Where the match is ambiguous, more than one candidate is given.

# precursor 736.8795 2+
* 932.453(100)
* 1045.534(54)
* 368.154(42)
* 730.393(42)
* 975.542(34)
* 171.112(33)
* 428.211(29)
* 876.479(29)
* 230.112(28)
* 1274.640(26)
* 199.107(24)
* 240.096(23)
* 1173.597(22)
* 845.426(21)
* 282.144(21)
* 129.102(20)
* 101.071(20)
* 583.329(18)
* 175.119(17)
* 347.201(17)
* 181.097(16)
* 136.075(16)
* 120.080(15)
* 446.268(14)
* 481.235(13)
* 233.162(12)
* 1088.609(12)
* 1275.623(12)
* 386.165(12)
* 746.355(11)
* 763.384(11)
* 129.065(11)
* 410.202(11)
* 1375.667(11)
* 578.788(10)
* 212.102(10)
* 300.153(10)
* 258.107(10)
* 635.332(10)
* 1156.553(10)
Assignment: PTTQISDFHVATR (firm)
Modifications: none
Formula: C64H101N19O21
Theoretical neutral mass: 1471.7419 Da
Share of listed intensity explained: 65%
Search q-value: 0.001
From protein: Beta-galactosidase (lacZ, P00722)
Position in protein: 219-231
Protein's organism: Escherichia coli
Labelled peaks: 101.07 [imm Q]; 120.08 [imm F]; 171.11 [a2]; 175.12 [y1]; 181.10 [b2-H2O]; 199.11 [b2]; 212.10 [int TQ-H2O]; 230.11 [int TQ]; 282.14 [b3-H2O]; 300.15 [b3]; 347.20 [y3]; 410.20 [b4-H2O]; 428.21 [b4]; 446.27 [y4]; 578.79 [y10-NH3 2+]; 583.33 [y5]; 730.39 [y6]; 845.43 [y7]; 932.45 [y8]; 1045.53 [y9]; 1173.60 [y10]; 1274.64 [y11]

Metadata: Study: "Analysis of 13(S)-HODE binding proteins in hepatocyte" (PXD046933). This one is from Mus musculus. Sample details: material: primary hepatocyte lysate; treatment: 13(S)-HODE-biotin bait; extract: streptavidin pull-down, eluted with 13(S)-HODE. The protease used was trypsin. What were the spectra measured on? Q Exactive HF-X.